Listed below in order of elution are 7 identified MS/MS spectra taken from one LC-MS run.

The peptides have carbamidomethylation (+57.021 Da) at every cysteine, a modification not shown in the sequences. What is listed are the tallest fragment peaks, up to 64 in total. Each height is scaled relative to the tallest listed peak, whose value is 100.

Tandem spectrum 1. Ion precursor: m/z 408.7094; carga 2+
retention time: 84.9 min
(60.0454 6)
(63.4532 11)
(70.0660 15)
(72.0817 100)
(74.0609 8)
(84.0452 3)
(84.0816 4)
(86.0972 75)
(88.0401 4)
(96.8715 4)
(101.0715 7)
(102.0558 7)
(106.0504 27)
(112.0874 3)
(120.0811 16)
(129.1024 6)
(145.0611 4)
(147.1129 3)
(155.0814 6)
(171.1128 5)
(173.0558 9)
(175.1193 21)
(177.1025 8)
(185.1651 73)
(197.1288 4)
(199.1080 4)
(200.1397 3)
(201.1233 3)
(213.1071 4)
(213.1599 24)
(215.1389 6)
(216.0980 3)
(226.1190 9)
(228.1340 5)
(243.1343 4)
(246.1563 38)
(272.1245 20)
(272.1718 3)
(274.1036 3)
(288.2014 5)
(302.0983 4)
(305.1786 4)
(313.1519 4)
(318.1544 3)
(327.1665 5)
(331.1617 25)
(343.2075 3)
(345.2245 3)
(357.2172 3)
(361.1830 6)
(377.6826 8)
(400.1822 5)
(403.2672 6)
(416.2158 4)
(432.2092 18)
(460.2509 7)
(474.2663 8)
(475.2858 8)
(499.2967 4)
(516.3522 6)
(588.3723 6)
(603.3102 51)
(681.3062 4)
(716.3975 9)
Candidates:
1. GDVLTPGAS (confidence 99%)
Modifications: none
Elemental formula: C34H57N9O14
Peaks accounted for:
(60.0454 6) Imm-S
(63.4532 11) ?
(70.0660 15) Imm-P
(72.0817 100) Imm-V
(74.0609 8) Imm-T
(84.0452 3) ?
(84.0816 4) ?
(86.0972 75) Imm-L/I
(88.0401 4) y1-H2O
(96.8715 4) ?
(101.0715 7) ?
(102.0558 7) ?
(106.0504 27) y1
(112.0874 3) ?
(120.0811 16) ?
(129.1024 6) ?
(145.0611 4) a2
(147.1129 3) ?
(155.0814 6) ?
(171.1128 5) ?
(173.0558 9) b2
(175.1193 21) ?
(177.1025 8) ?
(185.1651 73) ?
(197.1288 4) ?
(199.1080 4) ?
(200.1397 3) ?
(201.1233 3) ?
(213.1071 4) ?
(213.1599 24) ?
(215.1389 6) ?
(216.0980 3) y3-H2O
(226.1190 9) internal PGA
(228.1340 5) ?
(243.1343 4) ?
(246.1563 38) ?
(272.1245 20) b3
(272.1718 3) ?
(274.1036 3) ?
(288.2014 5) ?
(302.0983 4) ?
(305.1786 4) ?
(313.1519 4) y4-H2O
(318.1544 3) ?
(327.1665 5) internal TPGA
(331.1617 25) y4
(343.2075 3) ?
(345.2245 3) ?
(357.2172 3) ?
(361.1830 6) ?
(377.6826 8) ?
(400.1822 5) ?
(403.2672 6) ?
(416.2158 4) ?
(432.2092 18) y5
(460.2509 7) ?
(474.2663 8) ?
(475.2858 8) ?
(499.2967 4) ?
(516.3522 6) ?
(588.3723 6) ?
(603.3102 51) ?
(681.3062 4) ?
(716.3975 9) ?

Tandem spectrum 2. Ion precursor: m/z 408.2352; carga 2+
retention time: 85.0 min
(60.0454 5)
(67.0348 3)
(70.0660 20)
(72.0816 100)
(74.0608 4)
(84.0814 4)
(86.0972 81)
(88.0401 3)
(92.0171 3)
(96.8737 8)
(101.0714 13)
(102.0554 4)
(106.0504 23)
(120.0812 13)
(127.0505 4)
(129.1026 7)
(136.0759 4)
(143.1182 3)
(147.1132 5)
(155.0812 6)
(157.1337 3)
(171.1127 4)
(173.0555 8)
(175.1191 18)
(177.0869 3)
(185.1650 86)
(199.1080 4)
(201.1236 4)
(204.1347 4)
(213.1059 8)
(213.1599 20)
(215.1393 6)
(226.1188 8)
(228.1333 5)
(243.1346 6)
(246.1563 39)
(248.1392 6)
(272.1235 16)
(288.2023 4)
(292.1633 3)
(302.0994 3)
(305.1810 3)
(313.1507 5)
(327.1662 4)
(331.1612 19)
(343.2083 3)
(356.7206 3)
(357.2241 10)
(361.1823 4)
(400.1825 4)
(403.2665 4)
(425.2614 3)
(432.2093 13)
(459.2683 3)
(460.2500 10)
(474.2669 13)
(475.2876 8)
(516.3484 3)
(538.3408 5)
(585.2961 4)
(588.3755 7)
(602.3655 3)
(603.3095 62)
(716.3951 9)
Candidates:
1. LVEEGLR (confidence 85%)
Modifications: none
Elemental formula: C35H62N10O12
Peaks accounted for:
(60.0454 5) ?
(67.0348 3) ?
(70.0660 20) ?
(72.0816 100) Imm-V
(74.0608 4) ?
(84.0814 4) ?
(86.0972 81) Imm-L/I
(88.0401 3) ?
(92.0171 3) ?
(96.8737 8) ?
(101.0714 13) ?
(102.0554 4) Imm-E
(106.0504 23) ?
(120.0812 13) ?
(127.0505 4) ?
(129.1026 7) ?
(136.0759 4) ?
(143.1182 3) internal GL-CO
(147.1132 5) ?
(155.0812 6) ?
(157.1337 3) ?
(171.1127 4) internal GL
(173.0555 8) ?
(175.1191 18) y1
(177.0869 3) ?
(185.1650 86) a2
(199.1080 4) ?
(201.1236 4) ?
(204.1347 4) ?
(213.1059 8) ?
(213.1599 20) b2
(215.1393 6) ?
(226.1188 8) ?
(228.1333 5) ?
(243.1346 6) ?
(246.1563 39) ?
(248.1392 6) ?
(272.1235 16) ?
(288.2023 4) y2
(292.1633 3) ?
(302.0994 3) ?
(305.1810 3) ?
(313.1507 5) ?
(327.1662 4) ?
(331.1612 19) ?
(343.2083 3) ?
(356.7206 3) ?
(357.2241 10) ?
(361.1823 4) ?
(400.1825 4) ?
(403.2665 4) ?
(425.2614 3) ?
(432.2093 13) ?
(459.2683 3) ?
(460.2500 10) ?
(474.2669 13) y4
(475.2876 8) ?
(516.3484 3) ?
(538.3408 5) ?
(585.2961 4) y5-H2O
(588.3755 7) ?
(602.3655 3) ?
(603.3095 62) y5
(716.3951 9) ?

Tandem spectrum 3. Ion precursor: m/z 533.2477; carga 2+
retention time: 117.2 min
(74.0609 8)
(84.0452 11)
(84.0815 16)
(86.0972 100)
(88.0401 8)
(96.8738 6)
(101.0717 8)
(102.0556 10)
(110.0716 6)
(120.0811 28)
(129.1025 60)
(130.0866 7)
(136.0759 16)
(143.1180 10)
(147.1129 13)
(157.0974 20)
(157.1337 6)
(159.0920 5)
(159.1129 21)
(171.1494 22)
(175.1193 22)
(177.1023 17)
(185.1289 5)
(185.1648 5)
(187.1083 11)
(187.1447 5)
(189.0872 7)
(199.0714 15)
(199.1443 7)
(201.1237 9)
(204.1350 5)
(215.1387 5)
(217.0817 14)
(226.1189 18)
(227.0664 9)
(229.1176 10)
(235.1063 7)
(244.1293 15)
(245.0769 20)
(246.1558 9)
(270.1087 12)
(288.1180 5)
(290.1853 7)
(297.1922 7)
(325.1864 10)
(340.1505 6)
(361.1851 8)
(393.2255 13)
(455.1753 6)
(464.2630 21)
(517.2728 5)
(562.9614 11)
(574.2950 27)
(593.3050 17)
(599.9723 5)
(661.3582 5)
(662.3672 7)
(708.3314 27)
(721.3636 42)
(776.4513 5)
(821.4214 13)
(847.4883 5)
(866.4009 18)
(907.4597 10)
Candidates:
1. EDLDEAFAR (confidence 99%)
Modifications: none
Elemental formula: C45H68N12O18
Peaks accounted for:
(74.0609 8) ?
(84.0452 11) Imm-E-H2O
(84.0815 16) ?
(86.0972 100) Imm-L/I
(88.0401 8) Imm-D
(96.8738 6) ?
(101.0717 8) ?
(102.0556 10) a1
(110.0716 6) ?
(120.0811 28) Imm-F
(129.1025 60) ?
(130.0866 7) ?
(136.0759 16) ?
(143.1180 10) ?
(147.1129 13) ?
(157.0974 20) ?
(157.1337 6) ?
(159.0920 5) ?
(159.1129 21) ?
(171.1494 22) ?
(175.1193 22) y1
(177.1023 17) ?
(185.1289 5) ?
(185.1648 5) ?
(187.1083 11) ?
(187.1447 5) ?
(189.0872 7) ?
(199.0714 15) ?
(199.1443 7) ?
(201.1237 9) ?
(204.1350 5) ?
(215.1387 5) ?
(217.0817 14) a2
(226.1189 18) ?
(227.0664 9) b2-H2O
(229.1176 10) ?
(235.1063 7) ?
(244.1293 15) ?
(245.0769 20) b2
(246.1558 9) y2
(270.1087 12) ?
(288.1180 5) ?
(290.1853 7) ?
(297.1922 7) ?
(325.1864 10) ?
(340.1505 6) b3-H2O
(361.1851 8) ?
(393.2255 13) y3
(455.1753 6) b4-H2O
(464.2630 21) y4
(517.2728 5) ?
(562.9614 11) ?
(574.2950 27) ?
(593.3050 17) y5
(599.9723 5) ?
(661.3582 5) ?
(662.3672 7) ?
(708.3314 27) y6
(721.3636 42) ?
(776.4513 5) ?
(821.4214 13) y7
(847.4883 5) ?
(866.4009 18) ?
(907.4597 10) ?

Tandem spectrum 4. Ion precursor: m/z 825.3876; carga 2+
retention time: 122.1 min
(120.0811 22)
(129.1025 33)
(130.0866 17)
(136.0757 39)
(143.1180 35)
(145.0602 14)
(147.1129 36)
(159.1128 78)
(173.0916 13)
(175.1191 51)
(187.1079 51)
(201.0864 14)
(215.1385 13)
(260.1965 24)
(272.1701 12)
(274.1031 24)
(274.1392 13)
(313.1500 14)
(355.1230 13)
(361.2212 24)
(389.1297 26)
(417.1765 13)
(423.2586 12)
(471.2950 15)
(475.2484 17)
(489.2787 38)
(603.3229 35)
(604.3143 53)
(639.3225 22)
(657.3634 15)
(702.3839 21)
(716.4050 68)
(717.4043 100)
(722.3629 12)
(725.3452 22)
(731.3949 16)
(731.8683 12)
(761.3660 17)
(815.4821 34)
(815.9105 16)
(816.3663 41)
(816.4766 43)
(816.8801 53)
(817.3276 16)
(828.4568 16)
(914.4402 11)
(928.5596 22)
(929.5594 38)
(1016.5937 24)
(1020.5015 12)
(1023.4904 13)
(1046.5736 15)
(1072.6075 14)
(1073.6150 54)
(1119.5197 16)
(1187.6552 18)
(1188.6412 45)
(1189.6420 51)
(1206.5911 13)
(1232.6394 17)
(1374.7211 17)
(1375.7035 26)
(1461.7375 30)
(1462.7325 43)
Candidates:
1. EAGDACFNKYAYLK (confidence 99%)
Modifications: only the fixed ones
Elemental formula: C74H108N18O23S
Peaks accounted for:
(120.0811 22) Imm-F
(129.1025 33) y1-H2O
(130.0866 17) y1-NH3
(136.0757 39) Imm-Y
(143.1180 35) ?
(145.0602 14) ?
(147.1129 36) y1
(159.1128 78) ?
(173.0916 13) a2
(175.1191 51) ?
(187.1079 51) ?
(201.0864 14) b2
(215.1385 13) ?
(260.1965 24) y2
(272.1701 12) ?
(274.1031 24) ?
(274.1392 13) ?
(313.1500 14) ?
(355.1230 13) b4-H2O
(361.2212 24) ?
(389.1297 26) ?
(417.1765 13) ?
(423.2586 12) y3
(471.2950 15) ?
(475.2484 17) ?
(489.2787 38) ?
(603.3229 35) ?
(604.3143 53) ?
(639.3225 22) y10++
(657.3634 15) y5
(702.3839 21) ?
(716.4050 68) ?
(717.4043 100) ?
(722.3629 12) ?
(725.3452 22) y12++
(731.3949 16) ?
(731.8683 12) ?
(761.3660 17) ?
(815.4821 34) ?
(815.9105 16) ?
(816.3663 41) prec-H2O++
(816.4766 43) ?
(816.8801 53) prec-NH3++
(817.3276 16) ?
(828.4568 16) ?
(914.4402 11) ?
(928.5596 22) ?
(929.5594 38) ?
(1016.5937 24) ?
(1020.5015 12) ?
(1023.4904 13) ?
(1046.5736 15) y8
(1072.6075 14) ?
(1073.6150 54) ?
(1119.5197 16) ?
(1187.6552 18) ?
(1188.6412 45) ?
(1189.6420 51) ?
(1206.5911 13) y9
(1232.6394 17) ?
(1374.7211 17) ?
(1375.7035 26) ?
(1461.7375 30) ?
(1462.7325 43) ?
Looks chimeric with: SVSGEDGSLVLNQSVR/2 at m/z 823.92, with 175.1191 is y1, 187.1079 is b2, 274.1392 is b3, 361.2212 is y3, 489.2787 is y4, 603.3229 is y5, 716.4050 is y6, 928.5596 is y8, 1072.6075 is y10

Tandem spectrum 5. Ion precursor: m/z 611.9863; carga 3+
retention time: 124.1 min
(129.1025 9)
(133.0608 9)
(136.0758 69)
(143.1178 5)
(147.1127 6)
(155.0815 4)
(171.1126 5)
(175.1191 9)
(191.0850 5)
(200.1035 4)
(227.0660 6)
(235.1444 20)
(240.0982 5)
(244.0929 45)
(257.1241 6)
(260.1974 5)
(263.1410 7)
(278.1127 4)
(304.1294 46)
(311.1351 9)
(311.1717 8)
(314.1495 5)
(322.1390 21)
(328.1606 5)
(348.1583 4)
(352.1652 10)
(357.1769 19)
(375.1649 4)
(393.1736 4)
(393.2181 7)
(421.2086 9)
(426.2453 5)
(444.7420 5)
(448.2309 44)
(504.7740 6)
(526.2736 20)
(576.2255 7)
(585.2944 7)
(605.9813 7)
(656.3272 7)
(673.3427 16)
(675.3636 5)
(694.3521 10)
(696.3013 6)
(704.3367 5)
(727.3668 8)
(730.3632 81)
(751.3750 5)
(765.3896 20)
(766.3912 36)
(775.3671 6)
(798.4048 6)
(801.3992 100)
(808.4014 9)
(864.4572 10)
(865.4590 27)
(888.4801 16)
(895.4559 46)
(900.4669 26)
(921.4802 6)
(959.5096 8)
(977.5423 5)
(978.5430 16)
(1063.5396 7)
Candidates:
1. QAQQQELLPAAAHLCR (confidence 99%)
Modifications: only the fixed ones
Elemental formula: C77H128N26O24S
Peaks accounted for:
(129.1025 9) ?
(133.0608 9) ?
(136.0758 69) ?
(143.1178 5) ?
(147.1127 6) ?
(155.0815 4) ?
(171.1126 5) ?
(175.1191 9) y1
(191.0850 5) ?
(200.1035 4) b2
(227.0660 6) ?
(235.1444 20) ?
(240.0982 5) ?
(244.0929 45) ?
(257.1241 6) ?
(260.1974 5) ?
(263.1410 7) ?
(278.1127 4) ?
(304.1294 46) ?
(311.1351 9) b3-NH3
(311.1717 8) ?
(314.1495 5) ?
(322.1390 21) ?
(328.1606 5) b3
(348.1583 4) ?
(352.1652 10) ?
(357.1769 19) ?
(375.1649 4) ?
(393.1736 4) ?
(393.2181 7) ?
(421.2086 9) ?
(426.2453 5) ?
(444.7420 5) ?
(448.2309 44) y3
(504.7740 6) y9++
(526.2736 20) ?
(576.2255 7) ?
(585.2944 7) y4
(605.9813 7) prec-H2O+++
(656.3272 7) y5
(673.3427 16) ?
(675.3636 5) ?
(694.3521 10) ?
(696.3013 6) b6-NH3
(704.3367 5) ?
(727.3668 8) y6
(730.3632 81) ?
(751.3750 5) ?
(765.3896 20) ?
(766.3912 36) ?
(775.3671 6) ?
(798.4048 6) y7
(801.3992 100) ?
(808.4014 9) b7-H2O
(864.4572 10) ?
(865.4590 27) ?
(888.4801 16) ?
(895.4559 46) y8
(900.4669 26) ?
(921.4802 6) b8-H2O
(959.5096 8) ?
(977.5423 5) ?
(978.5430 16) ?
(1063.5396 7) ?
Looks chimeric with: DQLVAYVQER/2 at m/z 610.82, with 244.0929 is b2, 357.1769 is b3, 694.3521 is y5, 765.3896 is y6, 864.4572 is y7, 977.5423 is y8

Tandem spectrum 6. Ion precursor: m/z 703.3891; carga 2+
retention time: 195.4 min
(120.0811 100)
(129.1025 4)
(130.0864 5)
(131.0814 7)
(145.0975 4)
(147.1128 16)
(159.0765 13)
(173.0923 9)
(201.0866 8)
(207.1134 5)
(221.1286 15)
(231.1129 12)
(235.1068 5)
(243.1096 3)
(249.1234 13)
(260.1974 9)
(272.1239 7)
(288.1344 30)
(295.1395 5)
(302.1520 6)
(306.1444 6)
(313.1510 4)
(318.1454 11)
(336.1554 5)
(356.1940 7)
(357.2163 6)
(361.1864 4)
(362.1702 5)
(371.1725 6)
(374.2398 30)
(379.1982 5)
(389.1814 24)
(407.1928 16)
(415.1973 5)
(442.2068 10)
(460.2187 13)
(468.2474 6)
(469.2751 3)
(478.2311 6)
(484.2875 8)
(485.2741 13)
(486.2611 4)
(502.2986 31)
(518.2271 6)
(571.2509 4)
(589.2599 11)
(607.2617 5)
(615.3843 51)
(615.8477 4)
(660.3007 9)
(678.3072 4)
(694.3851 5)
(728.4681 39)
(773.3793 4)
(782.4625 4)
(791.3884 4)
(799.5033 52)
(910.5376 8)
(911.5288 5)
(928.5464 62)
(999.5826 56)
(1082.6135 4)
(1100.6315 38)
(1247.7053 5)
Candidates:
1. ASFTAEALLQNLK (confidence 99%)
Modifications: none
Elemental formula: C63H104N16O20
Peaks accounted for:
(120.0811 100) Imm-F
(129.1025 4) y1-H2O
(130.0864 5) y1-NH3
(131.0814 7) a2
(145.0975 4) internal TA-CO
(147.1128 16) y1
(159.0765 13) b2
(173.0923 9) internal TA
(201.0866 8) internal AE
(207.1134 5) internal SF-CO
(221.1286 15) internal FT-CO
(231.1129 12) internal FT-H2O
(235.1068 5) internal SF
(243.1096 3) internal QN
(249.1234 13) internal FT
(260.1974 9) y2
(272.1239 7) internal AEA
(288.1344 30) b3-H2O
(295.1395 5) ?
(302.1520 6) ?
(306.1444 6) b3
(313.1510 4) ?
(318.1454 11) internal SFT-H2O
(336.1554 5) internal SFT
(356.1940 7) internal LQN
(357.2163 6) y3-NH3
(361.1864 4) ?
(362.1702 5) ?
(371.1725 6) ?
(374.2398 30) y3
(379.1982 5) a4
(389.1814 24) b4-H2O
(407.1928 16) b4
(415.1973 5) ?
(442.2068 10) ?
(460.2187 13) b5-H2O
(468.2474 6) ?
(469.2751 3) internal LLQN
(478.2311 6) b5
(484.2875 8) y4-H2O
(485.2741 13) y4-NH3
(486.2611 4) ?
(502.2986 31) y4
(518.2271 6) ?
(571.2509 4) ?
(589.2599 11) b6-H2O
(607.2617 5) ?
(615.3843 51) y5
(615.8477 4) ?
(660.3007 9) b7-H2O
(678.3072 4) b7
(694.3851 5) prec-H2O++
(728.4681 39) y6
(773.3793 4) b8-H2O
(782.4625 4) ?
(791.3884 4) b8
(799.5033 52) y7
(910.5376 8) y8-H2O
(911.5288 5) y8-NH3
(928.5464 62) y8
(999.5826 56) y9
(1082.6135 4) y10-H2O
(1100.6315 38) y10
(1247.7053 5) y11

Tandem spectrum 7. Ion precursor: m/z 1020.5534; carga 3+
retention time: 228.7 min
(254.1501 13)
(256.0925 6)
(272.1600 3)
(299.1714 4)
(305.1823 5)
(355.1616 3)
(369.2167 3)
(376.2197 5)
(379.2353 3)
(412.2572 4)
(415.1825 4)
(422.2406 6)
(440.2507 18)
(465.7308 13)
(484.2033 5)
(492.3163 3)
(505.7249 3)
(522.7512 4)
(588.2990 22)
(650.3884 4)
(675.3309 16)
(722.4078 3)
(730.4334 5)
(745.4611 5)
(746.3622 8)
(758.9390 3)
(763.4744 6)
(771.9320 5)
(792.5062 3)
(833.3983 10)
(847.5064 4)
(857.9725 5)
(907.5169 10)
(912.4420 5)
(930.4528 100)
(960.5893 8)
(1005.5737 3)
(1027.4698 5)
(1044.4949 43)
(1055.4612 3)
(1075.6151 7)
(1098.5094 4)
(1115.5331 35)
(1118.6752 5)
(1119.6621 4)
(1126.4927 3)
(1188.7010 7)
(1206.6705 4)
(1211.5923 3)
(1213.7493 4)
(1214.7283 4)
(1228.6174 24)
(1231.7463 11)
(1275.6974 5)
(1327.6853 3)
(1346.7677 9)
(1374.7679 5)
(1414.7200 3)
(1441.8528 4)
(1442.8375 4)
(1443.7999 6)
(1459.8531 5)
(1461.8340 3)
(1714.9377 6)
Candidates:
1. GTLPAPLLNQLIDLGESVLANPSASPDASAK (confidence 99%)
Modifications: none
Elemental formula: C134H223N35O46
Peaks accounted for:
(254.1501 13) b3-H2O
(256.0925 6) ?
(272.1600 3) b3
(299.1714 4) internal LAN
(305.1823 5) y3
(355.1616 3) ?
(369.2167 3) b4
(376.2197 5) y4
(379.2353 3) internal LPAP
(412.2572 4) a5
(415.1825 4) internal DLGE
(422.2406 6) b5-H2O
(440.2507 18) b5
(465.7308 13) y10++
(484.2033 5) ?
(492.3163 3) internal PAPLL
(505.7249 3) ?
(522.7512 4) y11++
(588.2990 22) y6
(650.3884 4) b7
(675.3309 16) y7
(722.4078 3) ?
(730.4334 5) ?
(745.4611 5) b8-H2O
(746.3622 8) y8
(758.9390 3) ?
(763.4744 6) b8
(771.9320 5) ?
(792.5062 3) ?
(833.3983 10) y9
(847.5064 4) ?
(857.9725 5) ?
(907.5169 10) ?
(912.4420 5) y10-H2O
(930.4528 100) y10
(960.5893 8) ?
(1005.5737 3) b10
(1027.4698 5) y11-NH3
(1044.4949 43) y11
(1055.4612 3) ?
(1075.6151 7) ?
(1098.5094 4) y12-NH3
(1115.5331 35) y12
(1118.6752 5) ?
(1119.6621 4) ?
(1126.4927 3) ?
(1188.7010 7) ?
(1206.6705 4) ?
(1211.5923 3) y13-NH3
(1213.7493 4) ?
(1214.7283 4) ?
(1228.6174 24) y13
(1231.7463 11) b12
(1275.6974 5) ?
(1327.6853 3) y14
(1346.7677 9) b13
(1374.7679 5) ?
(1414.7200 3) y15
(1441.8528 4) b14-H2O
(1442.8375 4) b14-NH3
(1443.7999 6) ?
(1459.8531 5) b14
(1461.8340 3) ?
(1714.9377 6) b17-H2O

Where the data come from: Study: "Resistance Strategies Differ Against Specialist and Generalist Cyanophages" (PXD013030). Conditions of this sample: organism: Synechococcus; treatment: cyanophage infection. Proteolytic enzyme: trypsin. Instrument used: Q Exactive. Fragmentation used: HCD.